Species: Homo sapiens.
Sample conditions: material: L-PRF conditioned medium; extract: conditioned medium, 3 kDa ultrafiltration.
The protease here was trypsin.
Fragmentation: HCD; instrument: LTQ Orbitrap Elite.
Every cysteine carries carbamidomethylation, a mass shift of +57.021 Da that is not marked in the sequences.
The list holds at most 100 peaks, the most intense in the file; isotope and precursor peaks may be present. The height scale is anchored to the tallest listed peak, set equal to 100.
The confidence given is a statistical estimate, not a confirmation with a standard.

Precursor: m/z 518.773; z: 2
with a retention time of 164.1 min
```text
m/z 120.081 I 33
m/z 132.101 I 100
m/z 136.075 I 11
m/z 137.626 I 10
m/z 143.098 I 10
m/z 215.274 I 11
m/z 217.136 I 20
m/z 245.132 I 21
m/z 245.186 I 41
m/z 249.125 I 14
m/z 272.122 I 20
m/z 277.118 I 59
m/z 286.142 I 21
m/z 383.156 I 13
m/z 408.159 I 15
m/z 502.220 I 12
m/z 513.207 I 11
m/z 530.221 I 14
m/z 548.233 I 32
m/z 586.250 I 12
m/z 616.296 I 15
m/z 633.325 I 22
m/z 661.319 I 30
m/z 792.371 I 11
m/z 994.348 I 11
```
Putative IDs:
1) FEVGDIMLI | near certain
PTMs: none; Elemental formula: C48H77N9O14S; Calculated mass: 1035.5311 Da; Explained intensity: 71%; Bonds covered: 5 of 8; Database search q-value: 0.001; Precursor neutral mass: 1035.531 Da; Peptide ends: one end was not made by the enzyme
Explained peaks: immonium F 120.081; y1+ 132.101; int. IM-CO 217.136; int. IM 245.132; y2+ 245.186; a2+ 249.125; int. VGD 272.122; b2+ 277.118; b5-H2O+ 530.221; b5+ 548.233; a6+ 633.325; b6+ 661.319